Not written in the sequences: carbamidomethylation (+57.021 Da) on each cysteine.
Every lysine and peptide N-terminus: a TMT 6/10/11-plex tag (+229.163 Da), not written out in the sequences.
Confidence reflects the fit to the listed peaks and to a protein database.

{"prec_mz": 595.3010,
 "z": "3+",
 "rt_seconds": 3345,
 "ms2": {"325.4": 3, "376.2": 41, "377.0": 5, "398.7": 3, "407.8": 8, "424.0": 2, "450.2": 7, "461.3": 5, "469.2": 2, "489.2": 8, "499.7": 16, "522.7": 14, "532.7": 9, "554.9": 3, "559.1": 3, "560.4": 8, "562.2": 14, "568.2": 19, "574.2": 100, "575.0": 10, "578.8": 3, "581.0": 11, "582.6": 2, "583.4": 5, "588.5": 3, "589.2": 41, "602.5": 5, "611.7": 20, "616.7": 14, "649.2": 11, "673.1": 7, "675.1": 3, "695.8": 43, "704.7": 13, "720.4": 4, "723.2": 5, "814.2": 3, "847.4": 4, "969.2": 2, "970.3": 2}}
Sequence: YYYQGCASWK
Confidence: 99%
Could also be: none close
Calculated mass: 1782.8805 Da; Precursor error: +0.4 ppm; Explained intensity: 47%; Bonds covered: 5 of 9; Species: Mus musculus; Neutral mass: 1782.881 Da; Order not fixed by the main ion series: Y1-Q4, G5-C6
Peak identities: y1 = 376.2 | y1 13C = 377.0 | y6++ = 469.2 | b6++ = 532.7 | b7-H2O++ = 559.1 | y2 = 562.2 | b7++ = 568.2 | parent-H2O+++ = 589.2 | b8++ = 611.7 | y3 = 649.2 | b9-H2O++ = 695.8 | b9++ = 704.7 | y4 = 720.4 | b4 = 847.4

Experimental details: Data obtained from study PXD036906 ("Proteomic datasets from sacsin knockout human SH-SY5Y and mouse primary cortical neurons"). The sample analysed here came from Mus musculus. Digestion enzyme: trypsin. These are CID spectra. Expect fragment mass errors of up to 0.5 m/z.